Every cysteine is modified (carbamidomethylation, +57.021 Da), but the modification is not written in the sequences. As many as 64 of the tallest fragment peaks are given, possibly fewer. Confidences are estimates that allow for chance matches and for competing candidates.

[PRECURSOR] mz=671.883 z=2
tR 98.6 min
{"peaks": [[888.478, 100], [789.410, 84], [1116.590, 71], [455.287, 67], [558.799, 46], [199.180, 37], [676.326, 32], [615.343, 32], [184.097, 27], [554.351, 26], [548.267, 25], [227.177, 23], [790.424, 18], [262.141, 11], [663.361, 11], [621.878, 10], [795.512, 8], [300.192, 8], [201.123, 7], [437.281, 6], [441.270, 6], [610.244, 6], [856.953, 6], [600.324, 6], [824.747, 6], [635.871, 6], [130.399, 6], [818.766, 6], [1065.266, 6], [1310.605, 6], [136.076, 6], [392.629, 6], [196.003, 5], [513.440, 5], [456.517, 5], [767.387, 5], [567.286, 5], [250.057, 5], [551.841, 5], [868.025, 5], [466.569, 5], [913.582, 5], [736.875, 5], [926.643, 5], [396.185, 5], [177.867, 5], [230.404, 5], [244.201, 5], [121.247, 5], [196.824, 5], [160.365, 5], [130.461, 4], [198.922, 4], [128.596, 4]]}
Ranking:
1. LLK(+100.02)VLQSAQDK (prob. 99%)
Elemental formula: C59H103N15O20 | Theoretical neutral mass: 1341.7504 Da | Matched intensity: 68% | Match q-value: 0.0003 | Stretches of unproven order: S7-Q9, D10-K11
Matched peaks: 262.141 [y2]; 548.267 [y5]; 676.326 [y6]; 789.410 [y7]; 888.478 [y8]; 1116.590 [y9]; 558.799 [y9++]; 615.343 [y10++]; 227.177 [b2]; 455.287 [b3]; 554.351 [b4]; 437.281 [b3-H2O]; 199.180 [a2]; 441.270 [int(LK(+100.02)V)]

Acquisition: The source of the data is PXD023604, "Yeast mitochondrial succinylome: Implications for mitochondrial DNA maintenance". Organism: Saccharomyces cerevisiae. The study maps lysine succinylation of proteins in purified mitochondria of Saccharomyces cerevisiae. Mitoplasts from wild type and an LSC1 deletion strain (succinyl-CoA ligase subunit) were analysed in biological triplicates, with anti-succinyllysine enrichment and a protein background aliquot. Sample details: material: mitochondria (mitoplasts); genotype: wild type; extract: anti-succinyllysine enrichment. Protease used: trypsin. The mass spectrometer used was LTQ Orbitrap Elite, with HCD as the fragmentation method.